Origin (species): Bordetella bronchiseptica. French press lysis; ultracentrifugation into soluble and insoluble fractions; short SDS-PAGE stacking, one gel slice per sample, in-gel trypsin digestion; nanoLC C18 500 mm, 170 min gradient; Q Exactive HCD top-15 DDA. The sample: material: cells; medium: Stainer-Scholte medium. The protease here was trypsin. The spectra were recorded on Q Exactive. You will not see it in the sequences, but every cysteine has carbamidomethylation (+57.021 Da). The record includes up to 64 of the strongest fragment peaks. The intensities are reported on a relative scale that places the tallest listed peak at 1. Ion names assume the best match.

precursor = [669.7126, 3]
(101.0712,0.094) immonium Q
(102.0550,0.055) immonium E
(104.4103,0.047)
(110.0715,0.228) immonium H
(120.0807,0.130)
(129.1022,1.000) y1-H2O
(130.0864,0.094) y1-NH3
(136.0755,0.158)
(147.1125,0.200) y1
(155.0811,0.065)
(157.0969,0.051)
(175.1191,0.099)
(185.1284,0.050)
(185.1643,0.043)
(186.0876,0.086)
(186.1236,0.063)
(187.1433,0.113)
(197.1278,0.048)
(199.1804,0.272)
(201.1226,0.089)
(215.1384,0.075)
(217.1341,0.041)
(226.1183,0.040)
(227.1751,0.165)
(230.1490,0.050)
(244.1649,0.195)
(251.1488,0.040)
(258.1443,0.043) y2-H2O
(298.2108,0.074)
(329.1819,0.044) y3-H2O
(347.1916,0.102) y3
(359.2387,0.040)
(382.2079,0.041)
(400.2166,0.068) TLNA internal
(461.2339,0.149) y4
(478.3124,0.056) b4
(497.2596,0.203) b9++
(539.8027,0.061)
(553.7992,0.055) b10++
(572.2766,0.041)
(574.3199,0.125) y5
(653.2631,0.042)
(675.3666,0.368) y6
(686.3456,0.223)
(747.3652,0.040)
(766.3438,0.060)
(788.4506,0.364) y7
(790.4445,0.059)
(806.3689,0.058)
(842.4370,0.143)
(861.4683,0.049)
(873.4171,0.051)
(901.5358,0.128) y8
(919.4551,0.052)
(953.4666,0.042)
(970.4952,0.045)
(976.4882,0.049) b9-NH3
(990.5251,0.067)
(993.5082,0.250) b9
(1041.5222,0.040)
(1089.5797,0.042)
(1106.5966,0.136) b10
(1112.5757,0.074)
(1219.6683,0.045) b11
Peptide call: VKLHTNQGDIIITLNAEK
Assignment confidence: 99%
Error: -0.0 ppm; Precursor neutral mass: 2006.116 Da; Order not fixed by the main ion series: V1-H4, T5-D9, A16-E17
Likely interfering peptide: LLAAQGVPDDIAR (2+, m/z 669.87): y1 175.1191, b2 227.1751, b3 298.2108, y3 359.2387, y6 686.3456, y8 842.4370, y9 970.4952